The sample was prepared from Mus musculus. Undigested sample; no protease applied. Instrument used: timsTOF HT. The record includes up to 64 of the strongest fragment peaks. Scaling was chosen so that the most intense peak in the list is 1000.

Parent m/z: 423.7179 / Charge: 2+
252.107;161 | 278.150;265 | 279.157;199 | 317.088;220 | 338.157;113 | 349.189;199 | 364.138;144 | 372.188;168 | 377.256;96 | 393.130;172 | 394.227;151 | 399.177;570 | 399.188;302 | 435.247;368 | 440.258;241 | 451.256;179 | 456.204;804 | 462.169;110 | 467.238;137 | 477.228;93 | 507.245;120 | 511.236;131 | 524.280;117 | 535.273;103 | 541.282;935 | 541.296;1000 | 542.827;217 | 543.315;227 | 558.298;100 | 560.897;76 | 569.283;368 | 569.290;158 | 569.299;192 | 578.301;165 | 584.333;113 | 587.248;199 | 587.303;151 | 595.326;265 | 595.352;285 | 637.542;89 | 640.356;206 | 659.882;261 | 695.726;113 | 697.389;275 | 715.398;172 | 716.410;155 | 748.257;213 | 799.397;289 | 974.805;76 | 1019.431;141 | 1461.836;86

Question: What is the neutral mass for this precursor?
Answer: By the relation M = (m/z − 1.00728) × 2, M is 845.421 Da.

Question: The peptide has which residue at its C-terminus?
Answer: It is methionine (M).

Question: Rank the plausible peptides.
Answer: GGHFGLKM (very high, 98%)

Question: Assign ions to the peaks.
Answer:
278.150 y(2)
595.326 y(5)
252.107 b(3)
399.177 b(4)
456.204 b(5)
569.283 b(6)
697.389 b(7)
349.189 b(7)²⁺
578.301 y(5)-NH3

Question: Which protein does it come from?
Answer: Seminal vesicle secretory protein 5 (Svs5, P30933), residues 93 to 100.

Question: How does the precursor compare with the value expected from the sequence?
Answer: The error is -0.6 ppm, given a calculated m/z of 423.7182.

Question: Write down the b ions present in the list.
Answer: b3, b4, b5, b6 and b7.